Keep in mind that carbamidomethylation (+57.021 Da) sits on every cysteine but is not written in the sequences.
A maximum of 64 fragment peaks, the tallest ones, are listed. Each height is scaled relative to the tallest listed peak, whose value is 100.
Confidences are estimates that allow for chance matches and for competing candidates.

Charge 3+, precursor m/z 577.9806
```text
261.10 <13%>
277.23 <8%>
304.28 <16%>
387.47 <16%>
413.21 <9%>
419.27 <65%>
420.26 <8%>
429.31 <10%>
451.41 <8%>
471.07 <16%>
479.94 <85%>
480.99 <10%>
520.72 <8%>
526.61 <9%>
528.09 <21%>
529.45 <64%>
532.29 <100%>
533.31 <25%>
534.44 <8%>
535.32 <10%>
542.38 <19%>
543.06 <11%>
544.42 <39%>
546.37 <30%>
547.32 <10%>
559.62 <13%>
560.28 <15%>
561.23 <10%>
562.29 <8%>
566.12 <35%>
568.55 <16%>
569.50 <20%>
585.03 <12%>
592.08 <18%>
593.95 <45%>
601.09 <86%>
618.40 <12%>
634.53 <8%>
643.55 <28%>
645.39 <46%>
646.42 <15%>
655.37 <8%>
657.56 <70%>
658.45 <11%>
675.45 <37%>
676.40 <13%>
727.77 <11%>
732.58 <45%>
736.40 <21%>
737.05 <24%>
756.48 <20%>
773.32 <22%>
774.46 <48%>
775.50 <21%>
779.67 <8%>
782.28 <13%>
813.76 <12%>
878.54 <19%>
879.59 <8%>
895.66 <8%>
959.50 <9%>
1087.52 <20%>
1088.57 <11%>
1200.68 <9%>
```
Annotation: 304.28: y2, 419.27: y3, 532.29: y4, 645.39: y5, 773.32: y6, 451.41: y7²⁺, 479.94: y8²⁺, 529.45: y9²⁺, 593.95: y10²⁺, 643.55: y11²⁺, 736.40: y13²⁺, 261.10: b2, 546.37: b5, 675.45: b6, 774.46: b7, 959.50: b9, 1087.52: b10, 544.42: b10²⁺, 1200.68: b11, 601.09: b11²⁺, 657.56: b12²⁺, 779.67: b14²⁺, 634.53: y11-H2O²⁺, 429.31: b4-H2O, 535.32: b10-H2O²⁺, 592.08: b11-H2O²⁺, 756.48: b7-H2O or y6-NH3, 420.26: y3 iso1, 533.31: y4 iso1, 547.32: b5 iso1, 646.42: y5 iso1, 676.40: b6 iso1, 775.50: b7 iso1, 1088.57: b10 iso1
Peptide candidates: {"IFSVVEVGQQLIDER": "near certain"}
Elemental formula: C77H126N20O25
Calculated mass: 1730.9203 Da
Mass error: -0.2 ppm
Cleavages seen: 12 of 14
Organism: Magallana gigas
Observed mass: 1730.920 Da
Order not fixed by the main ion series: I1-F2, S3-V4

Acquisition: The sample was prepared from Magallana gigas. Sample conditions: material: gill mitochondria; extract: phosphoprotein-enriched mitochondrial proteins. Proteins were cut into peptides with trypsin. Fragment tolerance: 0.5 m/z.